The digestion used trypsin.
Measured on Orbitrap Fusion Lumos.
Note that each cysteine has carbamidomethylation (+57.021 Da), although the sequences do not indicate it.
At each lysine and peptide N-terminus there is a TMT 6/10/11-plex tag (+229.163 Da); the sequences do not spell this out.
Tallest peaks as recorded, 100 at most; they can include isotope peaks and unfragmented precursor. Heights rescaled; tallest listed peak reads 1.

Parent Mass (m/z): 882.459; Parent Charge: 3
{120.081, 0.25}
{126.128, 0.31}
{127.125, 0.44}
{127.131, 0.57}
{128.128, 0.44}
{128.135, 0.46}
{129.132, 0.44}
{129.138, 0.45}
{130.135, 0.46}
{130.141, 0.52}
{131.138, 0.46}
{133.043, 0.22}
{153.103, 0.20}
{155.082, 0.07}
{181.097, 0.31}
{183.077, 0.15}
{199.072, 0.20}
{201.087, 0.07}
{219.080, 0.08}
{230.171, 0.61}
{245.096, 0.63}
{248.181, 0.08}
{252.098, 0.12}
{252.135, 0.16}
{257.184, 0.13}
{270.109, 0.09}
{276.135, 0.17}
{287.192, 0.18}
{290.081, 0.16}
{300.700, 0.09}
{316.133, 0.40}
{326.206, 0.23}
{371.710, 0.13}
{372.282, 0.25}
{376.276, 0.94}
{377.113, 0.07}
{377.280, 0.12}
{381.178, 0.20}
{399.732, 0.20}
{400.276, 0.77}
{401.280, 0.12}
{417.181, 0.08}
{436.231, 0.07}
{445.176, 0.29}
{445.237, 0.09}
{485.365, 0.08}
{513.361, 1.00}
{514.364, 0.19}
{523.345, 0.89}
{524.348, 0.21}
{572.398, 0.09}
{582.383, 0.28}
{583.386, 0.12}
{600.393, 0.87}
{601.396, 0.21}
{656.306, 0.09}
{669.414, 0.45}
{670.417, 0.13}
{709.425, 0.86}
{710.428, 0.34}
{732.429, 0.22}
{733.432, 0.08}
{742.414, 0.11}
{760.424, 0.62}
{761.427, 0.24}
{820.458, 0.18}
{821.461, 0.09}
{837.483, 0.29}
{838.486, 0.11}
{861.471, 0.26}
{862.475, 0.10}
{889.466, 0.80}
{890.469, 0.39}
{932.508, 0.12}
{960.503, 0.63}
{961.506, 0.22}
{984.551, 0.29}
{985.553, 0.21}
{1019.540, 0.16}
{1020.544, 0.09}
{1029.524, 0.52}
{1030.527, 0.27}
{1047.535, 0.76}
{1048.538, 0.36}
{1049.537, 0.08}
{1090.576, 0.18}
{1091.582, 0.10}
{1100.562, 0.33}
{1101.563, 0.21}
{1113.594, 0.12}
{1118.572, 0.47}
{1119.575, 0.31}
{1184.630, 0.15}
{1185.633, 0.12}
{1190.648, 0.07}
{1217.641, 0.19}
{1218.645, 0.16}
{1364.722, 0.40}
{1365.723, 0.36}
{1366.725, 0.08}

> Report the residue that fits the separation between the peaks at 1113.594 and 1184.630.
Observed 71.036, residue mass 71.037, matched to alanine (A).

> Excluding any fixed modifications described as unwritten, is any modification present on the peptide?
Yes. Modification list: oxidation on M12.

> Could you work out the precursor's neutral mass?
2644.355 Da, from (m/z − 1.00728) × 3.

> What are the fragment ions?
376.28	y1
523.35	y2
709.43	y3
837.48	y4
984.55	y5
1113.59	y6
1184.63	y7
287.19	b1
400.28	b2
513.36	b3
600.39	b4
760.42	b5
889.47	b6
960.50	b7
1047.54	b8
1118.57	b9
1217.64	b10
820.46	y4-NH3
1364.72	y9-CH4SO
582.38	b4-H2O
742.41	b5-H2O
1029.52	b8-H2O
1100.56	b9-H2O
372.28	a2
485.37	a3
572.40	a4
732.43	a5
861.47	a6
932.51	a7
1019.54	a8
1090.58	a9
183.08	internal-EA-H2O
201.09	internal-EA
219.08	internal-M(ox)A
245.10	internal-PM(ox)
276.14	internal-FQ
290.08	internal-CE
316.13	internal-PM(ox)A
377.11	internal-SCE
445.18	internal-PM(ox)AE
120.08	imm F
133.04	imm C(cam)
230.17	tag ion
126.13	tag reporter
127.13	tag reporter
127.13	tag reporter
128.13	tag reporter
128.14	tag reporter
129.13	tag reporter
129.14	tag reporter
130.14	tag reporter
130.14	tag reporter
131.14	tag reporter
377.28	y1 M+1
401.28	b2 M+1
514.36	b3 M+1
524.35	y2 M+1
583.39	b4-H2O M+1
601.40	b4 M+1
710.43	y3 M+1
733.43	a5 M+1
761.43	b5 M+1
821.46	y4-NH3 M+1
838.49	y4 M+1
862.48	a6 M+1
890.47	b6 M+1
961.51	b7 M+1
985.55	y5 M+1
1020.54	a8 M+1
1030.53	b8-H2O M+1
1048.54	b8 M+1
1049.54	b8 M+2
1091.58	a9 M+1
1101.56	b9-H2O M+1
1119.58	b9 M+1
1185.63	y7 M+1
1218.65	b10 M+1
1365.72	y9-CH4SO M+1
1366.73	y9-CH4SO M+2

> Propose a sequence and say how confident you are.
GILSCEASAVPM(ox)AEFQWFK [almost certain, 99%]

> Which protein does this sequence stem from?
Opioid binding protein/cell adhesion molecule-like (Opcml, G5E8G3), residues 240 to 258.

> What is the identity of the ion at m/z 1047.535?
m/z 1047.535 is labelled b8, which refers to the first 8 residues (GILSCEAS), charge 1+.

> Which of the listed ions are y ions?
y1, y2, y3, y4, y5, y6 and y7.

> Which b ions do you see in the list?
b1, b2, b3, b4, b5, b6, b7, b8, b9 and b10.